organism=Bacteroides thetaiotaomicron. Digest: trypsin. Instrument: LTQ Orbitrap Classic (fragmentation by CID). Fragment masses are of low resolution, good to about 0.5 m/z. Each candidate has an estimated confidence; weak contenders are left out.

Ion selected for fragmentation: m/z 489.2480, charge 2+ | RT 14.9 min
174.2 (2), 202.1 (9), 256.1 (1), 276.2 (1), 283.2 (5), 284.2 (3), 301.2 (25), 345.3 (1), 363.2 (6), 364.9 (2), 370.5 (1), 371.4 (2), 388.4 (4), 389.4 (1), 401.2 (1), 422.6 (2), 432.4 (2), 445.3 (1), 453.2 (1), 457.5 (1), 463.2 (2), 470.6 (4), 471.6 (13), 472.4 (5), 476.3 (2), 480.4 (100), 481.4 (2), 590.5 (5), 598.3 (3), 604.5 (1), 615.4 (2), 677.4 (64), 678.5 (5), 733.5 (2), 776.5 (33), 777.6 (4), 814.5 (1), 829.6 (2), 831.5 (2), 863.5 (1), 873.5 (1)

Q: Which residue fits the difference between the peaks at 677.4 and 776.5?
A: The observed gap, 99.1, agrees with the residue mass of valine (V), 99.1.

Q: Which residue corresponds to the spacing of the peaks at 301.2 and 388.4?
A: Delta = 87.2; match: serine (S) (residue mass 87.0).

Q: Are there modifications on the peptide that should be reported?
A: No, none to report.

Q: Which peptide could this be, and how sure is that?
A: NSVSNLSEK (confidence 99%)

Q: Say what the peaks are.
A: y2 276.2 | y3 363.2 | y5 590.5 | y6 677.4 | y7 776.5 | b2 202.1 | b3 301.2 | b4 388.4 | b3-H2O 283.2 | b6-NH3 598.3 | parent-H2O^2 480.4 | b4 13C 389.4 | y6 13C 678.5 | y7 13C 777.6

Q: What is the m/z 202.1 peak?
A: That's b2 at m/z 202.1, in other words the first 2 residues (NS), charge 1+.

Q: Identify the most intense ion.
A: Identity of m/z 480.4: parent-H2O^2 - the whole peptide after loss of water.

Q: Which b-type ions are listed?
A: b2, b3 and b4.